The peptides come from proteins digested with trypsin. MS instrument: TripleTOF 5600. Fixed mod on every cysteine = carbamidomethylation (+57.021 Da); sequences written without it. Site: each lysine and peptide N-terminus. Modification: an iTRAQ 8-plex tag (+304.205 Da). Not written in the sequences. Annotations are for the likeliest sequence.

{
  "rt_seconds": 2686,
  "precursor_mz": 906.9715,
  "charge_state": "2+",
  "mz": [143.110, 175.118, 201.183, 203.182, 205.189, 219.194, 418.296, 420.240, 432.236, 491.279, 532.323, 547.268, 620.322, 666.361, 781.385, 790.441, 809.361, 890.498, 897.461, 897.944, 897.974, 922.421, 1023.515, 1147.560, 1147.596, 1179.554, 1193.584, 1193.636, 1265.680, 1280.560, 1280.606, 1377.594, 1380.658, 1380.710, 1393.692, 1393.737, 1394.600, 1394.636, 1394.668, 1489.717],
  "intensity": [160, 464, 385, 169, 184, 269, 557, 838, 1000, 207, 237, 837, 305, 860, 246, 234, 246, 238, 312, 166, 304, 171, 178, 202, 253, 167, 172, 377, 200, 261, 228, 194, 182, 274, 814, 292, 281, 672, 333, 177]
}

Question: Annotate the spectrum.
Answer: 175.118 is y1 +R, 666.361 is y5, 781.385 is y6 +D, 1023.515 is y8 +LE, 1193.636 is y10 +GI, 1393.692 is y12 +AE, 420.240 is b1 +D, 491.279 is b2 +A, 620.322 is b3 +E, 1147.596 is b8, 897.974 is precursor-H2O++

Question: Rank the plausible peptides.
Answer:
* DAEGILEDLQSYR - near certain

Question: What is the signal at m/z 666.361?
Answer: The annotation at m/z 666.361 is y5, which stands for the last 5 residues (LQSYR), charge 1+.

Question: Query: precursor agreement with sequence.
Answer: By calculation the m/z is 906.9677, which means an error of +4.2 ppm.

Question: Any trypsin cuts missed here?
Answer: No missed cleavages.

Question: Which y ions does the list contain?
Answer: y1, y5, y6, y8, y10 and y12.